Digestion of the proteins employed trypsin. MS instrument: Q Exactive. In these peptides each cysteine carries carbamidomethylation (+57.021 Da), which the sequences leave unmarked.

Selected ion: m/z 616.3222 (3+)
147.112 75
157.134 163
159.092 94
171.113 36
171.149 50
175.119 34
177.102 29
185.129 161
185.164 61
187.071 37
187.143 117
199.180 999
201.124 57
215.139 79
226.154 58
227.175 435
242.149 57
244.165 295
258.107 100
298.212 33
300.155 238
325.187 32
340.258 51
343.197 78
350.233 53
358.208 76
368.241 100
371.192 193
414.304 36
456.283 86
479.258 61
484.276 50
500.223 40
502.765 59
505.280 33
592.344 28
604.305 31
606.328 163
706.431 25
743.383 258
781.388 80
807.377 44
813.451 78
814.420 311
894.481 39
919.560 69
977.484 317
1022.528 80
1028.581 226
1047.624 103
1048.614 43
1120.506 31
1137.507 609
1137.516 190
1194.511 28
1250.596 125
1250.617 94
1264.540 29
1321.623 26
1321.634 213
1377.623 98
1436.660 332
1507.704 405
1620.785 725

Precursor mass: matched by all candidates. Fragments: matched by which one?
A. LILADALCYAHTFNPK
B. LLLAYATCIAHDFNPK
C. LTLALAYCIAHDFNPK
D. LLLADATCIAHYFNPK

Choose A, LILADALCYAHTFNPK. Ion types: b and y; matched: 16 for A, 9 for B, 5 for C and 11 for D.

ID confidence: 99%
Fragment ions: y(1) 147.112, int. LA-CO 157.134, int. LA 185.129, int. AD 187.071, a(2) 199.180, y(2)-H2O 226.154, b(2) 227.175, y(2) 244.165, int. ADA 258.107, int. ILA 298.212, int. LAD 300.155, b(3) 340.258, y(3) 358.208, int. LADA 371.192, int. HTFN 500.223, y(4) 505.280, y(5) 606.328, y(6) 743.383, y(7) 814.420, y(8) 977.484, y(9) 1137.516, y(10) 1250.596, y(11) 1321.634, y(12) 1436.660, y(13) 1507.704, y(14) 1620.785